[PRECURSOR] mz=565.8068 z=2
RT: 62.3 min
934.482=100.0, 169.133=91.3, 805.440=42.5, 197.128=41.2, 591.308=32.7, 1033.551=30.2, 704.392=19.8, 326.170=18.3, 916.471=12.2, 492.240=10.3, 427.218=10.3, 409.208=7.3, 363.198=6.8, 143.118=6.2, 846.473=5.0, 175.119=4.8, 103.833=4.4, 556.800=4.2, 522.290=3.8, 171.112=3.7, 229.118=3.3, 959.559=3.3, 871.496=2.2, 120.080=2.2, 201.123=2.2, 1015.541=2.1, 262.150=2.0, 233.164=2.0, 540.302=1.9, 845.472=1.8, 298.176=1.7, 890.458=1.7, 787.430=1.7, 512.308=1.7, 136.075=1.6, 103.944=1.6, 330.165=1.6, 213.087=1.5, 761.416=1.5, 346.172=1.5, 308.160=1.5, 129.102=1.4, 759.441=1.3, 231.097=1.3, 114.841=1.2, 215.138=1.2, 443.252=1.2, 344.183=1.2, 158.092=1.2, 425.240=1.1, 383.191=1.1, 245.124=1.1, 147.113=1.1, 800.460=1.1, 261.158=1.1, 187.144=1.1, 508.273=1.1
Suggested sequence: PVETIVETSR
Reliability: almost certain
Modified residues: none
Formula: C48H83N13O18
Error: +1.0 ppm
Cleavages seen: 9 of 9
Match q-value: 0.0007
Neutral mass: 1129.599 Da
Assigned peaks:
- 934.48: y8
- 169.13: a2
- 805.44: y7
- 197.13: b2
- 591.31: y5
- 1033.55: y9
- 704.39: y6
- 326.17: b3
- 916.47: y8-H2O
- 492.24: y4
- 427.22: b4
- 409.21: b4-H2O
- 363.20: y3
- 175.12: y1
- 556.80: precursor-H2O 2+
- 522.29: b5-H2O
- 229.12: VE internal
- 201.12: VE-CO internal
- 1015.54: y9-H2O
- 262.15: y2
- 540.30: b5
- 298.18: a3
- 787.43: y7-H2O
- 512.31: a5
- 330.17: VET internal
- 213.09: ET-H2O internal
- 346.17: y3-NH3
- 308.16: b3-H2O
- 231.10: ET internal
- 215.14: TI internal
- 443.25: VETI internal
- 344.18: y6-NH3 2+
- 158.09: y1-NH3
- 245.12: y2-NH3
- 187.14: TI-CO internal
- 508.27: y9-H2O 2+

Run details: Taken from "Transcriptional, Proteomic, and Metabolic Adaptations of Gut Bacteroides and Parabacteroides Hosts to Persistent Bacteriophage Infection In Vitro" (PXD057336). The proteins were cleaved with trypsin. Note that the data were acquired on Orbitrap Exploris 480 with HCD fragmentation.